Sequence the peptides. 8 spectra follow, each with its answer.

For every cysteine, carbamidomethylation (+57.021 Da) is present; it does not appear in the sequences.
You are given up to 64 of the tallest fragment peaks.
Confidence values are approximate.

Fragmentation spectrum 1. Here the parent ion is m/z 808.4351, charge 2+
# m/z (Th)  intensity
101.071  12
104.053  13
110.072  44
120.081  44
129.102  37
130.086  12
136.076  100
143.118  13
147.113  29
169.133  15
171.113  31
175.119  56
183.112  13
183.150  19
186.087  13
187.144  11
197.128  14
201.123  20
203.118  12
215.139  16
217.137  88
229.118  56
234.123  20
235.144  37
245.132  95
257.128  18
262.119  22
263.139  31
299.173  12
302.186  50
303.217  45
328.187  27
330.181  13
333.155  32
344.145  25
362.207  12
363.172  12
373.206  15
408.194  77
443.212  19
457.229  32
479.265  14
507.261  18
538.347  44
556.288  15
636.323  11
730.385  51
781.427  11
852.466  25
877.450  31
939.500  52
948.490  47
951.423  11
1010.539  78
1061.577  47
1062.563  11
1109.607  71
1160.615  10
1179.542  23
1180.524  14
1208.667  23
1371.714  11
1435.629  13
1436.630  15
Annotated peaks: 136.076 is immonium Y, 245.132 is b2, 217.137 is a2, 1010.539 is y9, 408.194 is b3, 1109.607 is y10, 229.118 is DL internal, 175.119 is y1, 939.500 is y8, 110.072 is immonium H, 538.347 is y4, 235.144 is YV-CO internal, 263.139 is YV internal, 171.113 is VA internal, 852.466 is y7, 1208.667 is y11, 201.123 is DL-CO internal, 507.261 is b4, 479.265 is a4, 143.118 is VA-CO internal, 104.053 is immonium M, 362.207 is YVV internal, 101.071 is immonium Q, 1371.714 is y12, 781.427 is y6
Match: MIYVVASAQDLHLR [99%]

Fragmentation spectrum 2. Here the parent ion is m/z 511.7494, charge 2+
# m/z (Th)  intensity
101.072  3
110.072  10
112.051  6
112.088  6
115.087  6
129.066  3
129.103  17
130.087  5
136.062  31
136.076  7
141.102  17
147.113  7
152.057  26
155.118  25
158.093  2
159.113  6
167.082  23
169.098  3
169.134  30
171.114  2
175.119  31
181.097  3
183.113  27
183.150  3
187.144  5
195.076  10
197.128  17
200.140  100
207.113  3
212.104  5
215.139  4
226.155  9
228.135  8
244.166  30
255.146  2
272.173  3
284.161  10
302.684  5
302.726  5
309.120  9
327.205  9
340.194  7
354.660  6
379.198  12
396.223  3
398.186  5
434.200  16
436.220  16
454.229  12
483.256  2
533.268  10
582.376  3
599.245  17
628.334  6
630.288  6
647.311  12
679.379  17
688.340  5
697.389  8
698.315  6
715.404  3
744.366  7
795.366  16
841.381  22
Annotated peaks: 200.140 is a2, 244.166 is y2, 599.245 is y5, 129.103 is y1-H2O, 795.366 is y7, 284.161 is PVS internal, 327.205 is y3-H3PO4, 226.155 is y2-H2O, 228.135 is b2, 697.389 is y7-H3PO4, 147.113 is y1, 698.315 is y6, 398.186 is y7²⁺, 130.087 is y1-NH3
Match: NIPVSST[Phospho]PK [85%] / NIPVSS[Phospho]TPK [5%] / NIPVS[Phospho]STPK [5%]
The site of the modification is ambiguous.

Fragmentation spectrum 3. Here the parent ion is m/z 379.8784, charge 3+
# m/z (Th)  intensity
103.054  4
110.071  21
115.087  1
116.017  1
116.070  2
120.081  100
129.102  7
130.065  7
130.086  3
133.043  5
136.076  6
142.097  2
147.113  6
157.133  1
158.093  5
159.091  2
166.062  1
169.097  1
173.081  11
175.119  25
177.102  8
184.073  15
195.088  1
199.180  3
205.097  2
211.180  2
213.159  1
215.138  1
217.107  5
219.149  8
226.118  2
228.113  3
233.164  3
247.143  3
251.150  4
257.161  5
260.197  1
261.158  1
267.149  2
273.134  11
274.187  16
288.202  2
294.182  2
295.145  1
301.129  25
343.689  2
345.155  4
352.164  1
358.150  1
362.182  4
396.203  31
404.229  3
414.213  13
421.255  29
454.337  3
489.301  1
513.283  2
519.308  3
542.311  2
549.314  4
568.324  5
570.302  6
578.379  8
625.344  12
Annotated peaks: 120.081 is immonium F, 396.203 is b3-H2O, 421.255 is y3, 175.119 is y1, 301.129 is b2, 110.071 is immonium H, 274.187 is y2, 414.213 is b3, 625.344 is y5, 273.134 is a2, 219.149 is FV-CO internal, 177.102 is GF-CO internal, 136.076 is immonium Y, 570.302 is b5, 257.161 is y2-NH3, 158.093 is y1-NH3, 568.324 is y4, 404.229 is y3-NH3, 247.143 is FV internal, 513.283 is b4, 205.097 is GF internal, 267.149 is FF-CO internal, 542.311 is a5, 352.164 is GFF internal, 213.159 is LV internal, 295.145 is FF internal
Match: HYLVGFFVR [99%]

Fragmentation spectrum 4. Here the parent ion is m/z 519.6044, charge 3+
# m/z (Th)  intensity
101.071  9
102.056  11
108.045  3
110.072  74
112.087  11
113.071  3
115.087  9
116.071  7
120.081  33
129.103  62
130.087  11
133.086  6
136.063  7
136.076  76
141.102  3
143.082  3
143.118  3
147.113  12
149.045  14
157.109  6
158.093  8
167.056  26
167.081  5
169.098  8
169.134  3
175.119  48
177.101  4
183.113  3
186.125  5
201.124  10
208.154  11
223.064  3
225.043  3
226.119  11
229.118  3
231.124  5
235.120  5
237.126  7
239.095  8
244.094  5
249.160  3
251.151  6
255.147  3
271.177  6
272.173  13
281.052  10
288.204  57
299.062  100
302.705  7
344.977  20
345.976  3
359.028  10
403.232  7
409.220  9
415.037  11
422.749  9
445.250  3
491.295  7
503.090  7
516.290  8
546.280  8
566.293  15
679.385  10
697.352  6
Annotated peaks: 136.076 is immonium Y, 288.204 is y2, 175.119 is y1, 566.293 is y4, 102.056 is immonium E, 226.119 is b2-NH3, 112.087 is immonium R-NH3, 679.385 is y5, 158.093 is y1-NH3, 403.232 is y3, 157.109 is y1-H2O, 697.352 is b6-H2O, 271.177 is y2-NH3, 113.071 is b2-H2O²⁺
Match: KNELETYIYDLR [90%]

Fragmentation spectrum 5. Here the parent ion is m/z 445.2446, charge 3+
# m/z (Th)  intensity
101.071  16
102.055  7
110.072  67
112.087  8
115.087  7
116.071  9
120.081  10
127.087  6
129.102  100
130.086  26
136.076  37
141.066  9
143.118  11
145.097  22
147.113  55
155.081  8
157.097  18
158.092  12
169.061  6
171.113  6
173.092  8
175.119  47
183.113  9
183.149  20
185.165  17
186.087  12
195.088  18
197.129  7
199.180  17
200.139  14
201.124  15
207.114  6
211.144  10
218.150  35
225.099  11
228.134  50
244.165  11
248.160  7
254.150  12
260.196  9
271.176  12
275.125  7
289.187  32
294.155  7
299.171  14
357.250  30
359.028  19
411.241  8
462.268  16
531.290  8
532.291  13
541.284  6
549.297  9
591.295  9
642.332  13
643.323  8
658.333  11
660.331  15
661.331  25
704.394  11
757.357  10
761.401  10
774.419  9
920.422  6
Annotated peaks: 129.102 is y1-H2O, 110.072 is immonium H, 147.113 is y1, 357.250 is y3, 130.086 is y1-NH3, 145.097 is a2, 260.196 is y2, 173.092 is b2, 155.081 is b2-H2O
Match: TAHHSTASAIPIK [90%]

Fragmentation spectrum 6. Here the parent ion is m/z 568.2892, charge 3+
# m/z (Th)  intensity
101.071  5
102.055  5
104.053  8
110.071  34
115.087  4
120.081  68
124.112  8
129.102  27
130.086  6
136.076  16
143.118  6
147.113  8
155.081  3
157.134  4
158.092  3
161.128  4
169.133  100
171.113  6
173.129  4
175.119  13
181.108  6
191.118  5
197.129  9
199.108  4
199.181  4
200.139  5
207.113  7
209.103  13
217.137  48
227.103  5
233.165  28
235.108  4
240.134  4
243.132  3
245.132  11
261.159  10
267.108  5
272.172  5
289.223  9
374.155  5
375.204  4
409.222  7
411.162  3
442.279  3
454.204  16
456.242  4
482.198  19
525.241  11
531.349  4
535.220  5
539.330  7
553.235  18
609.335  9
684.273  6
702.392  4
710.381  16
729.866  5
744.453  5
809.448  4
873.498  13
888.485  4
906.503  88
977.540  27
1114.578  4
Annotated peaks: 169.133 is PV-CO internal, 906.503 is y8, 120.081 is immonium F, 217.137 is a2, 110.071 is immonium H, 977.540 is y9, 710.381 is y6, 209.103 is HA internal, 175.119 is y1, 245.132 is b2, 197.129 is PV internal, 609.335 is y5, 104.053 is immonium M, 409.222 is y3, 207.113 is SF-CO internal, 181.108 is HA-CO internal, 267.108 is EH internal, 102.055 is immonium E, 729.866 is y14²⁺, 888.485 is y8-H2O, 235.108 is SF internal, 809.448 is y7, 158.092 is y1-NH3, 411.162 is GSEH internal
Match: LMAGSEHAPVTSISFR [99%]

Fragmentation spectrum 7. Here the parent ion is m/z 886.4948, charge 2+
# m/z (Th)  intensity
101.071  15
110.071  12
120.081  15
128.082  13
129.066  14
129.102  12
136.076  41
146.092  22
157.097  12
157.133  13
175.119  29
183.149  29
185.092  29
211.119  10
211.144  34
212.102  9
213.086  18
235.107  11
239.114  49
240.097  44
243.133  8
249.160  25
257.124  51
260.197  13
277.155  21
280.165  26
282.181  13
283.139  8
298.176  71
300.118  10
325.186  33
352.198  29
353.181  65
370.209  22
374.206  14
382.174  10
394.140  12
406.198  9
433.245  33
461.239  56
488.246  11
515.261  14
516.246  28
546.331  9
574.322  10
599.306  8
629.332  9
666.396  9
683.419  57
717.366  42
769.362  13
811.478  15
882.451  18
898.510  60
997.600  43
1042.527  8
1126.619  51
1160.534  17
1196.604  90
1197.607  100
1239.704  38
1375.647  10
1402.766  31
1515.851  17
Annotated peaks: 353.181 is b3-NH3, 898.510 is y8, 683.419 is y6, 1126.619 is y10, 257.124 is b2, 239.114 is b2-H2O, 240.097 is b2-NH3, 136.076 is immonium Y, 1239.704 is y11, 1402.766 is y12, 175.119 is y1, 352.198 is b3-H2O, 516.246 is b4-NH3, 249.160 is IY-CO internal, 370.209 is b3, 277.155 is IY internal, 1515.851 is y13, 101.071 is a1, 811.478 is y7, 515.261 is b4-H2O, 666.396 is y6-NH3, 212.102 is PN internal, 629.332 is b5-NH3, 406.198 is YLE internal, 243.133 is LE internal, 283.139 is PNA internal
Match: QQIYLEVSQPNALLR [90%]

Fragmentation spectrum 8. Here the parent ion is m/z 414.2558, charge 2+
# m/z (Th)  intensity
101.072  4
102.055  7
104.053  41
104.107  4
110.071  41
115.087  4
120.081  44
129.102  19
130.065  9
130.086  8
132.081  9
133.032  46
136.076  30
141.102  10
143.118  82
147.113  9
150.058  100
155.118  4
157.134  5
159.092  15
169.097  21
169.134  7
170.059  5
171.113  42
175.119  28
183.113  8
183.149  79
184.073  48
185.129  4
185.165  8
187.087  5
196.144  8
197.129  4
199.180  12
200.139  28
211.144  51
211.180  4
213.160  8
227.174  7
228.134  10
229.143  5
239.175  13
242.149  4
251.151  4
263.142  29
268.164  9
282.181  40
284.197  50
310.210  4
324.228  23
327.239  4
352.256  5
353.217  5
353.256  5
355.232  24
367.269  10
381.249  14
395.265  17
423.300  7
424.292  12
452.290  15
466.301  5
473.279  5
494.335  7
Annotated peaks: 150.058 is y1, 143.118 is a2, 284.197 is b3, 171.113 is b2, 104.053 is immonium M, 282.181 is LAP internal, 263.142 is y2, 355.232 is b4, 324.228 is PIL internal, 395.265 is LAPI internal, 452.290 is b5, 381.249 is VLAP internal, 424.292 is a5, 473.279 is y4, 327.239 is a4
Match: AVLAPILM [99%]

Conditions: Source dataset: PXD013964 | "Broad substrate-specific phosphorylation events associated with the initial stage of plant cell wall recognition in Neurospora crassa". Organism: Neurospora crassa. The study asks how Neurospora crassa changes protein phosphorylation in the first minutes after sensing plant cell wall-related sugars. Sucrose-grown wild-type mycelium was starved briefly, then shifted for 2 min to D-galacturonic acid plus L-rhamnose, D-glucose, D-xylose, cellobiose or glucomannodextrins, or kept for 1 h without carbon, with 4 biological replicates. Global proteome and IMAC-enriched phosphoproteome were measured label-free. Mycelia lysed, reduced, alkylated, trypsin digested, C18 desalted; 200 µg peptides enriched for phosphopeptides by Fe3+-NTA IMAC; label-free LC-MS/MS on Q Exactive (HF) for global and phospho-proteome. The protease here was trypsin.